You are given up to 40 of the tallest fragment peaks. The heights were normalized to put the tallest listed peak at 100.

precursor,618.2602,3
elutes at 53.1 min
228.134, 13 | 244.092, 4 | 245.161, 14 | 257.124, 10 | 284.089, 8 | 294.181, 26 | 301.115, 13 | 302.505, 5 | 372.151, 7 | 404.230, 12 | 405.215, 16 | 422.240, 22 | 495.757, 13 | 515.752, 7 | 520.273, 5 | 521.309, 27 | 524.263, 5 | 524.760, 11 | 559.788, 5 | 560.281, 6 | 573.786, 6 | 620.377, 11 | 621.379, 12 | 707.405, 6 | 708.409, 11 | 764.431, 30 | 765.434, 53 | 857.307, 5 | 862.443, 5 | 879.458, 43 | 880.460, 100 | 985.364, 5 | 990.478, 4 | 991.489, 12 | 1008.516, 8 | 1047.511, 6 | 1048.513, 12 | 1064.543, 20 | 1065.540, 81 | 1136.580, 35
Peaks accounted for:
520.273  y6
857.307  y8 +C(cys)D
985.364  y10 +GA
Plausible peptides:
1) YKFENWGAC(cys)DGGTGTK, low

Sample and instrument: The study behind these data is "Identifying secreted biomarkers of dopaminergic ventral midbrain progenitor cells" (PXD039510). Organism of origin: Homo sapiens. The sample: method: label-free LC-MS/MS, Q Exactive HF-X. Peptides were produced with trypsin as the protease. The experiment used HCD for fragmentation.